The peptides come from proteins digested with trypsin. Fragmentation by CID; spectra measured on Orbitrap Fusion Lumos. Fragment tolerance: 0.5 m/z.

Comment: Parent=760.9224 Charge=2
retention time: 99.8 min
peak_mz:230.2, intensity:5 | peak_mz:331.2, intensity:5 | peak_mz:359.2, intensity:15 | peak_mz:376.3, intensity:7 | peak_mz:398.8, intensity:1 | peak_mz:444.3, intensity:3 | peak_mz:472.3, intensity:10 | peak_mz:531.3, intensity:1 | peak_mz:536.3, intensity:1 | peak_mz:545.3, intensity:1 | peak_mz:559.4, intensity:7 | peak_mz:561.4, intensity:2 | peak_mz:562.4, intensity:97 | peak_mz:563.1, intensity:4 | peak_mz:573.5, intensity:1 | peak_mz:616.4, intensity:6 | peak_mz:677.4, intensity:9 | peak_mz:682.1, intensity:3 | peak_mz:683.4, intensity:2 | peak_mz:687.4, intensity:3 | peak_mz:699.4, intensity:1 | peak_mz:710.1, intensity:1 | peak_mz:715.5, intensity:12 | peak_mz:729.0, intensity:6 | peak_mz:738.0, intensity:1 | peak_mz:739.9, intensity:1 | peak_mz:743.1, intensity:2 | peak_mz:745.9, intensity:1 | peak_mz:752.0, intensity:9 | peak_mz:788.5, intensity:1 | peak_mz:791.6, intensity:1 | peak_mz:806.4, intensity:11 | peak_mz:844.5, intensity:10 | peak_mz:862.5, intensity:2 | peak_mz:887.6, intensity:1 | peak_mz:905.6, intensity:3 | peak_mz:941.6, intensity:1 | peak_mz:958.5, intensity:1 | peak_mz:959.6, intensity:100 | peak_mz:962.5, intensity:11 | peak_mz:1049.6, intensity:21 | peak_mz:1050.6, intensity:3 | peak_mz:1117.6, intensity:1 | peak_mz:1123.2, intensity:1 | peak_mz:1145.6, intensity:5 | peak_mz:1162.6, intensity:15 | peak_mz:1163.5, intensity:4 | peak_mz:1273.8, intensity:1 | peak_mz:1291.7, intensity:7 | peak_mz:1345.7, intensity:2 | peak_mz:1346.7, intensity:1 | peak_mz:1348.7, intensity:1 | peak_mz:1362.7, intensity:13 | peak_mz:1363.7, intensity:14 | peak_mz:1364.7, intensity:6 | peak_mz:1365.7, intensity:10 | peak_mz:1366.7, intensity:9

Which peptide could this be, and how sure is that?
[+229.1629]-EISGVEDWK[+229.1629] (0.99)

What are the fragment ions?
376.3 = y1, 562.4 = y2, 677.4 = y3, 806.4 = y4, 905.6 = y5, 962.5 = y6, 1049.6 = y7, 1162.6 = y8, 359.2 = b1, 472.3 = b2, 559.4 = b3, 616.4 = b4, 715.5 = b5, 844.5 = b6, 959.6 = b7, 331.2 = a1, 444.3 = a2, 531.3 = a3, 687.4 = a5, 752.0 = precursor-H2O++, 1050.6 = y7 M+1, 1163.5 = y8 M+1